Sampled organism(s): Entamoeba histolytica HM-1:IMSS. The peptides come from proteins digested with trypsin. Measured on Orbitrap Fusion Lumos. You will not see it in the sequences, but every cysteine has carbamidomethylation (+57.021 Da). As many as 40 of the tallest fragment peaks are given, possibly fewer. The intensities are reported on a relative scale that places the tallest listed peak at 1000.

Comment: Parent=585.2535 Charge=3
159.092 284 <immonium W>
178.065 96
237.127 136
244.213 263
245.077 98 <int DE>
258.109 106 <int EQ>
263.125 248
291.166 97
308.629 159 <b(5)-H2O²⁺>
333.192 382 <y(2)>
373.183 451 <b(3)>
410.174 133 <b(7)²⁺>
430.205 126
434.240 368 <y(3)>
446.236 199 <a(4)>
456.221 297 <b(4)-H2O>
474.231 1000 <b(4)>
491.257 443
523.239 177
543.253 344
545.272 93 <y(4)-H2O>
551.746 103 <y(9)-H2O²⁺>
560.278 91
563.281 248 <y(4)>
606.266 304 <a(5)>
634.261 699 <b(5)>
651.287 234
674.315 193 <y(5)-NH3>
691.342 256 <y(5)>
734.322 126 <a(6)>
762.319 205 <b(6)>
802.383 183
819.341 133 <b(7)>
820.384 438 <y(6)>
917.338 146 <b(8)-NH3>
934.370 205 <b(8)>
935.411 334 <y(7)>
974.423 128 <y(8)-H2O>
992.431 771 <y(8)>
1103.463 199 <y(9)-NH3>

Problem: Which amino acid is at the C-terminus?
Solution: K, lysine.

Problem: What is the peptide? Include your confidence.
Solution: RSETCQGDEQETWK, 0.99